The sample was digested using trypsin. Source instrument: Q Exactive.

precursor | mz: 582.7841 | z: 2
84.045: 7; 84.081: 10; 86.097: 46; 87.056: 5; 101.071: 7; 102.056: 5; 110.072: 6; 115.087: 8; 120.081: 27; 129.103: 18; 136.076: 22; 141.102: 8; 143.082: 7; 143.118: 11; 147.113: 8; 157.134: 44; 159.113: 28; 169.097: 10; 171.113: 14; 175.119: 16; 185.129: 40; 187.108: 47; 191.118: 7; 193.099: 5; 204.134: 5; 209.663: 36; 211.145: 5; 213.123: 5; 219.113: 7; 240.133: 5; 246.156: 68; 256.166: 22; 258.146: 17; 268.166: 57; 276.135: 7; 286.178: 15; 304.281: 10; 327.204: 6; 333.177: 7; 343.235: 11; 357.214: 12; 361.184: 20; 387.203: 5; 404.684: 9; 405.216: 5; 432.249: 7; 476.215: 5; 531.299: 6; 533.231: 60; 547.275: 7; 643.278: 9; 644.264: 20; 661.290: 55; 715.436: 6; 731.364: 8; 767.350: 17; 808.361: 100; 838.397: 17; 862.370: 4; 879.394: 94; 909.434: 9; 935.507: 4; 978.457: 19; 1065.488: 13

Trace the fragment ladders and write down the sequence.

The precursor ion at m/z 582.7841 carries charge 2+, so its neutral mass is 1163.554 Da.

y series (read from the C-terminus; start 19.018, water plus a proton):
y1 175.119: +156.101 = R
y2 246.156: +71.037 = A
y3 361.184: +115.028 = D
y4 476.215: +115.031 = D
y5 533.231: +57.016 = G
y6 661.290: +128.059 = Q
y7 808.361: +147.071 = F
y8 879.394: +71.033 = A
y9 978.457: +99.063 = V
y10 1065.488: +87.031 = S
Taking the last y ion from MH+ leaves 99.07 = V

b ions: N-terminus first, starting mass one proton (1.007):
b2 187.108: +186.101 = a gap that fits S + V (order open)
b3 286.178: +99.070 = V
b4 357.214: +71.036 = A

We match the spectrum to VSVAFQGDDAR, calculated mass 1163.557 Da.

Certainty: 99%
Identified fragments: {"y1": 175.12, "y2": 246.16, "y3": 361.18, "y4": 476.22, "y5": 533.23, "y6": 661.29, "y7": 808.36, "y7++": 404.68, "y8": 879.39, "y9": 978.46, "y10": 1065.49, "b2": 187.11, "b3": 286.18, "b4": 357.21, "y6-H2O": 643.28, "y6-NH3": 644.26, "y8-NH3": 862.37, "b2-H2O": 169.10, "b3-H2O": 268.17, "a2": 159.11, "int(VA-CO)": 143.12, "int(VA)": 171.11, "int(AF-CO)": 191.12, "int(AF)": 219.11, "int(SVA-H2O)": 240.13, "int(SVA)": 258.15, "int(FQ)": 276.14, "int(SVAF)": 405.22, "imm(Q-NH3)": 84.05, "imm(Q)": 101.07, "imm(F)": 120.08}